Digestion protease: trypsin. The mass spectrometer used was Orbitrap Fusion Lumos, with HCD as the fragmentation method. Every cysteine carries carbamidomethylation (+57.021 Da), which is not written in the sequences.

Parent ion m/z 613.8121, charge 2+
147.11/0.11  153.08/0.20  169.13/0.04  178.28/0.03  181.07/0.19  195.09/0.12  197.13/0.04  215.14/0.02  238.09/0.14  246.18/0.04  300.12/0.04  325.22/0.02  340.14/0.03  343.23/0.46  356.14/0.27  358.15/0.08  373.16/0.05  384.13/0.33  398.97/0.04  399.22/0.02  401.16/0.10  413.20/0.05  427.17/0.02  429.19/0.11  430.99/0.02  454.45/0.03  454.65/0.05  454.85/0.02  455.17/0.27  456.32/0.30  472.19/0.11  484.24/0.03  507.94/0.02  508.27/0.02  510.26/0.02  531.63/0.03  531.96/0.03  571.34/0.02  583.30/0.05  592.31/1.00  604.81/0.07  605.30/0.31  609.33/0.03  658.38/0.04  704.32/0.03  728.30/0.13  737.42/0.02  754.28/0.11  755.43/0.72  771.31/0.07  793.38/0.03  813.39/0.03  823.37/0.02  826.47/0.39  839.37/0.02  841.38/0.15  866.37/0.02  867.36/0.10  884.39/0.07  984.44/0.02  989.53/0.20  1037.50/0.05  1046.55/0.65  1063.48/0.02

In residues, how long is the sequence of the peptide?
11 amino acid residues.

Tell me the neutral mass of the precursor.
It is 1225.610 Da, since (m/z − 1.00728) × 2 gives that value.

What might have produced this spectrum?
#1 [Carbamyl]-HGYAPSDLPVK (strong, 90%)

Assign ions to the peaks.
ion	m/z
y1	147.11
a1	153.08
internal PV-CO	169.13
b1	181.07
internal PV	197.13
b2	238.09
y2	246.18
internal PSD	300.12
y3-H2O	325.22
y3	343.23
a3	373.16
b3	401.16
internal PSDL	413.20
y4	456.32
b4	472.19
internal PSDLP	510.26
y5	571.34
prec-H2O^2	604.81
prec-NH3^2	605.30
internal PSDLPV	609.33
y6	658.38
y7-H2O	737.42
y7	755.43
b7	771.31
y8	826.47
b8-H2O	866.37
b8	884.39
y9	989.53
y10	1046.55

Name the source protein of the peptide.
General transcription factor 3C polypeptide 5 (GTF3C5, Q9Y5Q8, Homo sapiens), residues 329 to 339.